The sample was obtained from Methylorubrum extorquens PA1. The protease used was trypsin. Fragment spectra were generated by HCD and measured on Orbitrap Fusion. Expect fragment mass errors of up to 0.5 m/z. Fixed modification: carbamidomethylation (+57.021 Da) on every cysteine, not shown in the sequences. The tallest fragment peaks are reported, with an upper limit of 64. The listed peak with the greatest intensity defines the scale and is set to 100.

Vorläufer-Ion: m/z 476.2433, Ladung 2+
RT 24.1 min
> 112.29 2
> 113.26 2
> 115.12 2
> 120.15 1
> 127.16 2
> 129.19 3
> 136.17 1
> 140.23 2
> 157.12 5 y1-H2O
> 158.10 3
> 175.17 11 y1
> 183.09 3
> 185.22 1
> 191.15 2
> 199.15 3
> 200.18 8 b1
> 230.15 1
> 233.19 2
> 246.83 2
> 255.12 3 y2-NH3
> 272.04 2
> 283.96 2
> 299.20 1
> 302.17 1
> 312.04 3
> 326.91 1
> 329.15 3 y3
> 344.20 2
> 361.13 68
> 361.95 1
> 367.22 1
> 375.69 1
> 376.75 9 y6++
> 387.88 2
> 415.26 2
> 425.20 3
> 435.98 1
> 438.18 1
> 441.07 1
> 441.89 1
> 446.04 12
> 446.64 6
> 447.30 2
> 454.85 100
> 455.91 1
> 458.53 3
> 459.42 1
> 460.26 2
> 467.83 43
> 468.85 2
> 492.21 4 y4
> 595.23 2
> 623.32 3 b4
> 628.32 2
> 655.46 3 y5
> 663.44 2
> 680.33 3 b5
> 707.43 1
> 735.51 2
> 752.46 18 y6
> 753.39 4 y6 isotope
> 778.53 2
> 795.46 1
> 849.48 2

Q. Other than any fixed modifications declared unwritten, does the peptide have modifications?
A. Yes, carbamylation on the N-terminus.

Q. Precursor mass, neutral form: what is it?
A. 950.472 Da, which is the difference m/z − 1.00728 multiplied by 2.

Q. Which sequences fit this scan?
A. (+43.01)-RPYYGPR (0.85)